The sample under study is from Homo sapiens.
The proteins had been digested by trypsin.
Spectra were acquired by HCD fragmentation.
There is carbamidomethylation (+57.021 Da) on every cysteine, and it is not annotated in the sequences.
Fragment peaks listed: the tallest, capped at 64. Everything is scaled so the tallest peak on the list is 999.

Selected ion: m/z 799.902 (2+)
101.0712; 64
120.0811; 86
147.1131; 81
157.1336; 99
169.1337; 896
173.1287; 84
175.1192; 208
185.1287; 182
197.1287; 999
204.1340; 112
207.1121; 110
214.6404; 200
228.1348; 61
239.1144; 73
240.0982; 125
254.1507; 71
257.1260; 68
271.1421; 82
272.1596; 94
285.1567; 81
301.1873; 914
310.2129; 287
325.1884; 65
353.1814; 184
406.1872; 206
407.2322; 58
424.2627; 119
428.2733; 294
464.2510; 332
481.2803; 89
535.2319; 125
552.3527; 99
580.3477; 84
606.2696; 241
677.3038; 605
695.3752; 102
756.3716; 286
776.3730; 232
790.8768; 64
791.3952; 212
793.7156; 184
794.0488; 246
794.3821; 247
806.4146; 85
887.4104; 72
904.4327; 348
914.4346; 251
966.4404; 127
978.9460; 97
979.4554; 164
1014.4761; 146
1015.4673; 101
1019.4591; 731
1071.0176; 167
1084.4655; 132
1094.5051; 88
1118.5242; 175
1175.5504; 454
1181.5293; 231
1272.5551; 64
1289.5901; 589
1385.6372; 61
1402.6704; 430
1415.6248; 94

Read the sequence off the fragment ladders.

For the precursor at m/z 799.902 in charge state 2+, the neutral mass is 1597.789 Da.

y series, read from the C-terminus, starting from water plus a proton (19.018):
y1 175.1192: +156.1014 = R
y3 406.1872: +231.0680 = tentatively A + C(+57.02), order unknown
y4 535.2319: +129.0447 = E
y5 606.2696: +71.0377 = A
y6 677.3038: +71.0342 = A
y7 776.3730: +99.0692 = V
y8 904.4327: +128.0597 = Q
y9 1019.4591: +115.0264 = D
y10 1118.5242: +99.0651 = V
y11 1175.5504: +57.0262 = G
y12 1289.5901: +114.0397 = N
y13 1402.6704: +113.0803 = L/I
Beyond the last y ion, up to the whole peptide (MH+): 196.13 = tentatively P + V, order unknown

We read the b series from the N-terminus, starting from a proton (1.007):
b2 197.1287: +196.1214 = tentatively P + V, order unknown
b3 310.2129: +113.0842 = L/I
b5 481.2803: +171.0674 = tentatively G + N, order unknown
b6 580.3477: +99.0674 = V
b7 695.3752: +115.0275 = D

That gives (196.1214 Da)LNGVDQVAAE(231.0680 Da)R; these steps do not settle the rest. L is written for L/I.

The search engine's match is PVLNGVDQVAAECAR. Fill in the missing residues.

PV weighs 196.121, for the gap of 196.1214.
C(+57.02)A weighs 231.068, for the gap of 231.0680.
Calculated mass 1597.788 Da; observed 1597.789 Da.

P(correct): 0.99
Assigned peaks:
101.0712	immonium Q
169.1337	a2+
175.1192	y1+
197.1287	b2+
228.1348	internal-LN
271.1421	internal-NGV
285.1567	internal-LNG
310.2129	b3+
406.1872	y3+
407.2322	b4-NH3+
464.2510	b5-NH3+
481.2803	b5+
535.2319	y4+
552.3527	a6+
580.3477	b6+
606.2696	y5+
677.3038	y6+
695.3752	b7+
776.3730	y7+
791.3952	parent-NH3++
887.4104	y8-NH3+
904.4327	y8+
1019.4591	y9+
1118.5242	y10+
1175.5504	y11+
1272.5551	y12-NH3+
1289.5901	y12+
1385.6372	y13-NH3+
1402.6704	y13+